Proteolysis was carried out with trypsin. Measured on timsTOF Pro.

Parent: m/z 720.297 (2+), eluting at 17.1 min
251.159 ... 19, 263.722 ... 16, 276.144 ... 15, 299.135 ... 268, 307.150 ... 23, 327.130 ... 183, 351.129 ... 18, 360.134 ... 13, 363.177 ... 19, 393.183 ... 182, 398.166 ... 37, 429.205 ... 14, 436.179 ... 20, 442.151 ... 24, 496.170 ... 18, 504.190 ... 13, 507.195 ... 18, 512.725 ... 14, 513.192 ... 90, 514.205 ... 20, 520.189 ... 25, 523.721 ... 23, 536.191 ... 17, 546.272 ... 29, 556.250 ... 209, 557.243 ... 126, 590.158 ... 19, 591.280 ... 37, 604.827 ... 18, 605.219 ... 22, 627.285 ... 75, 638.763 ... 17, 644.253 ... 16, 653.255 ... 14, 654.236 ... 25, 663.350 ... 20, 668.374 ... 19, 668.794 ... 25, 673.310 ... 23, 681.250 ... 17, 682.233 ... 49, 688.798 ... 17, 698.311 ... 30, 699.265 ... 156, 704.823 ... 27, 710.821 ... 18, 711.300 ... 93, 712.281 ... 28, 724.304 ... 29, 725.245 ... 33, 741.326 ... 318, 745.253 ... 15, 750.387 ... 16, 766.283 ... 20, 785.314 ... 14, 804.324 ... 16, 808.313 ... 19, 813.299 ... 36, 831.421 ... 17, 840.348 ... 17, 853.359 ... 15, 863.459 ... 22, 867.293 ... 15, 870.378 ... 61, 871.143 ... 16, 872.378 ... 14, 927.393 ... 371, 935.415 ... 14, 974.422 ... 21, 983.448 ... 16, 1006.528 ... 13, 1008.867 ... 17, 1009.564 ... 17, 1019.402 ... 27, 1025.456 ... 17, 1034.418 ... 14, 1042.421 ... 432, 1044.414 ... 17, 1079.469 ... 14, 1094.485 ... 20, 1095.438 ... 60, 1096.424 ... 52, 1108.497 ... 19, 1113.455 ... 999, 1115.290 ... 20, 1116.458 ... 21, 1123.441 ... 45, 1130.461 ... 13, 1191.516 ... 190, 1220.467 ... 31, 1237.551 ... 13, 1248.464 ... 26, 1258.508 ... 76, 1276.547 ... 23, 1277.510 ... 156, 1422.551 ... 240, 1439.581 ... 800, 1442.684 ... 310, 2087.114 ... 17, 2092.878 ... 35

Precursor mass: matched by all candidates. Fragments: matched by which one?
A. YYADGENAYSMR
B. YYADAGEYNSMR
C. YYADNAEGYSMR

A, peptide YYADGENAYSMR. b and y ions matched in the spectrum: 15 for A, 9 for B and 10 for C.

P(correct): 0.99
Marked peaks: 299.135 is a2; 327.130 is b2; 393.183 is y3; 398.166 is b3; 436.179 is int. NAYS; 513.192 is b4; 556.250 is y4; 557.243 is y10²⁺; 627.285 is y5; 638.763 is y11²⁺; 681.250 is b6-H2O; 699.265 is b6; 711.300 is parent-H2O²⁺; 724.304 is y6-NH3; 741.326 is y6; 813.299 is b7; 853.359 is y7-NH3; 867.293 is b8-NH3; 870.378 is y7; 927.393 is y8; 1042.421 is y9; 1095.438 is y10-H2O; 1096.424 is y10-NH3; 1113.455 is y10; 1248.464 is b11-NH3; 1258.508 is y11-H2O; 1276.547 is y11; 1439.581 is parent